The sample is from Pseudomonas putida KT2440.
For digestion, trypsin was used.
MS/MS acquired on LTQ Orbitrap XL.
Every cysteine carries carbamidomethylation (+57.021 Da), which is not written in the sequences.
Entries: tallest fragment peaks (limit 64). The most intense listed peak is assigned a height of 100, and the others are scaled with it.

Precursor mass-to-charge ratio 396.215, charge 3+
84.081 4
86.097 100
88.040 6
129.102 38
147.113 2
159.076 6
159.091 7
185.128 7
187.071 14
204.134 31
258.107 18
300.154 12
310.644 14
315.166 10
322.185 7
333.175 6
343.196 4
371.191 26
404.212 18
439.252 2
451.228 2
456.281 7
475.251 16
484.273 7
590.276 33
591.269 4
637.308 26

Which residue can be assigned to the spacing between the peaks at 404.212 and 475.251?
The difference is 71.039, which corresponds to alanine (A), residue mass 71.037.

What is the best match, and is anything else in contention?
- LAGELLDAAEGK (0.99)

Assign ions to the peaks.
84.08 imm(K-NH3), 86.10 imm(L/I), 88.04 imm(D), 129.10 y1-H2O+, 147.11 y1+, 159.08 internal GE-CO, 185.13 b2+, 187.07 internal GE, 204.13 y2+, 258.11 internal AGE, 300.15 internal GEL, 315.17 y3-H2O+, 333.18 y3+, 343.20 a4+, 371.19 b4+, 404.21 y4+, 456.28 a5+, 475.25 y5+, 484.27 b5+, 590.28 y6+

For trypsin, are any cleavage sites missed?
There are none.